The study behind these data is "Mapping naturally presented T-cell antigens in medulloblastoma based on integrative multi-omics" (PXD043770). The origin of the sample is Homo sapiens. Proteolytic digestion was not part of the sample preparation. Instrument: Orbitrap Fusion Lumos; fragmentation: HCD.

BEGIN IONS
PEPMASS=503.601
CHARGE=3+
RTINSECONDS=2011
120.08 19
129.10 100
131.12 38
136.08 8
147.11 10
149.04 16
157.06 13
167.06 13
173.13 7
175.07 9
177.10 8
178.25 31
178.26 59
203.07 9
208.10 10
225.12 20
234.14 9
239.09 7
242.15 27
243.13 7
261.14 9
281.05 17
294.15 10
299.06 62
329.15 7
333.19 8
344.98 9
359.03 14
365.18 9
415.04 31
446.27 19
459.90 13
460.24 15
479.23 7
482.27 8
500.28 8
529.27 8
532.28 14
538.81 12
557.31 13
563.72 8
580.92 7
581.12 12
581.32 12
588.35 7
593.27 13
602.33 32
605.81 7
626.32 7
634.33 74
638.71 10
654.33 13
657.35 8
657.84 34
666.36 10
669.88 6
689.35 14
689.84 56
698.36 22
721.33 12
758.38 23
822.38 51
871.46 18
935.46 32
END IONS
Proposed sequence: LQGFKITQNNAM(ox)K
How sure: 99%
Modifications: oxidation on M12 | Molecular formula: C65H109N19O20S | Matched intensity: 53% | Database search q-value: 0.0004 | Protein match: U1 small nuclear ribonucleoprotein A (SNRPA, P09012) | Position in protein: 264-276 | Order not shown by the fragments: none
Peak labels: 120.08 is immonium F | 129.10 is y(1)-H2O | 147.11 is y(1) | 225.12 is b(2)-NH3 | 242.15 is b(2) | 294.15 is y(2) | 333.19 is int GFK | 365.18 is y(3) | 446.27 is int GFKI | 479.23 is y(4) | 500.28 is y(9)-CH4SO++ | 529.27 is y(5)-CH4SO | 532.28 is y(9)++ | 557.31 is b(5)-NH3 | 593.27 is y(5) | 602.33 is y(11)-CH4SO++ | 605.81 is y(10)++ | 634.33 is y(11)++ | 666.36 is y(12)-CH4SO++ | 689.35 is y(12)-H2O++ | 689.84 is y(12)-NH3++ | 698.36 is y(12)++ | 721.33 is y(6) | 758.38 is y(7)-CH4SO | 822.38 is y(7) | 871.46 is y(8)-CH4SO | 935.46 is y(8)